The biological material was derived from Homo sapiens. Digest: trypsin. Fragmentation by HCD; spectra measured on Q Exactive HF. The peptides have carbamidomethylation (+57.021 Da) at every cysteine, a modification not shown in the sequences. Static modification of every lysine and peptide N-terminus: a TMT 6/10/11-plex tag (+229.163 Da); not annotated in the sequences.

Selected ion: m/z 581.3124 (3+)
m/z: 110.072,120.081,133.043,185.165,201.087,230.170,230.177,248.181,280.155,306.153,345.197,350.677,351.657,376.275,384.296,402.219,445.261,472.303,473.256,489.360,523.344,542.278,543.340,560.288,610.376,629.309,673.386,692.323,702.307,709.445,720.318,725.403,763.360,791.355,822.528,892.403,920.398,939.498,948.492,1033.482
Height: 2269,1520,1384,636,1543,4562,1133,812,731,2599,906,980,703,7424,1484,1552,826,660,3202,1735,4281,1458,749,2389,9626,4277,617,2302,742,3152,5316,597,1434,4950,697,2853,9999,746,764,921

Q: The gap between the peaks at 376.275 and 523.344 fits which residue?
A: With a residue mass of 147.068, phenylalanine (F) matches the gap of 147.069.

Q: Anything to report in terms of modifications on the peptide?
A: Nope.

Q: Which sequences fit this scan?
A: DGASCAELVSFK
Conf.: 0.99

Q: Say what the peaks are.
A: 376.275 [y1]; 523.344 [y2]; 610.376 [y3]; 709.445 [y4]; 822.528 [y5]; 345.197 [b1]; 402.219 [b2]; 473.256 [b3]; 560.288 [b4]; 720.318 [b5]; 791.355 [b6]; 920.398 [b7]; 1033.482 [b8]; 542.278 [b4-H2O]; 702.307 [b5-H2O]; 445.261 [a3]; 692.323 [a5]; 763.360 [a6]; 892.403 [a7]; 201.087 [internal-AE]; 120.081 [F immonium]; 133.043 [C(cam) immonium]; 230.170 [cleaved tag]

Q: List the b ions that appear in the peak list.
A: b1, b2, b3, b4, b5, b6, b7 and b8.